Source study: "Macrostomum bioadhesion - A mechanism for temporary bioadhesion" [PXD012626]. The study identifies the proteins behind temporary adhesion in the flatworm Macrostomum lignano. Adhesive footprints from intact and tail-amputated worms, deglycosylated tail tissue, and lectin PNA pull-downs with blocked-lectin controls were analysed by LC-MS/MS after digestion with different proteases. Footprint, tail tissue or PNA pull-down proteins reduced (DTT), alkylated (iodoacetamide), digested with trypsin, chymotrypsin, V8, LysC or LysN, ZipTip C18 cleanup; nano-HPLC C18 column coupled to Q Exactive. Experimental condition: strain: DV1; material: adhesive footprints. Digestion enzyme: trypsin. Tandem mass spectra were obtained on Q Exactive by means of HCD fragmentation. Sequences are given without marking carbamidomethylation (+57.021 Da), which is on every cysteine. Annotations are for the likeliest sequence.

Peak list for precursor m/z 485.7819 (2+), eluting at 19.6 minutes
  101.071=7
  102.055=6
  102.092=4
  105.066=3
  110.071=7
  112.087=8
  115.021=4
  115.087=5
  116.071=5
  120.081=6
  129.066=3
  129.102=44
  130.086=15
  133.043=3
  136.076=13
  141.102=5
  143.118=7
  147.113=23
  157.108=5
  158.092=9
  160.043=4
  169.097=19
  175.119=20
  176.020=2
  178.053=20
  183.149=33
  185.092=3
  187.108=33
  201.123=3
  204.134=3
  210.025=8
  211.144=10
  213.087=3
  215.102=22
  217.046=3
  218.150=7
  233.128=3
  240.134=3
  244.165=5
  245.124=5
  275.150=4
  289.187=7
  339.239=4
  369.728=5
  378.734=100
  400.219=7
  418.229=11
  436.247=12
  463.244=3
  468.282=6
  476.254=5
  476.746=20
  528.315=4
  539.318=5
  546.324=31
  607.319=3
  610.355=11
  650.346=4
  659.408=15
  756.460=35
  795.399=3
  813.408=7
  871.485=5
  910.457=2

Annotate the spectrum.
147.113 -> y1 +K, 218.150 -> y2 +A, 289.187 -> y3 +A, 418.229 -> y4 +E, 546.324 -> y5 +K, 659.408 -> y6 +I, 756.460 -> y7 +P, 378.734 -> y7++, 871.485 -> y8 +D, 436.247 -> y8++, 215.102 -> b2 +VD, 129.102 -> y1-H2O, 130.086 -> y1-NH3, 201.123 -> y2-NH3, 400.219 -> y4-H2O, 528.315 -> y5-H2O, 369.728 -> y7-H2O++, 187.108 -> a2, 183.149 -> internal PI-CO, 185.092 -> internal DP-CO, 211.144 -> internal PI, 213.087 -> internal DP, 339.239 -> internal PIK, 468.282 -> internal PIKE, 539.318 -> internal PIKEA, 610.355 -> internal PIKEAA, 102.055 -> immonium E

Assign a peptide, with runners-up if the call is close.
VDPIKEAAK
Estimated probability: 0.99
Competing matches: -

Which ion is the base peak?
m/z 378.734 is identified as y7++, representing the last 7 residues (PIKEAAK), charge 2+.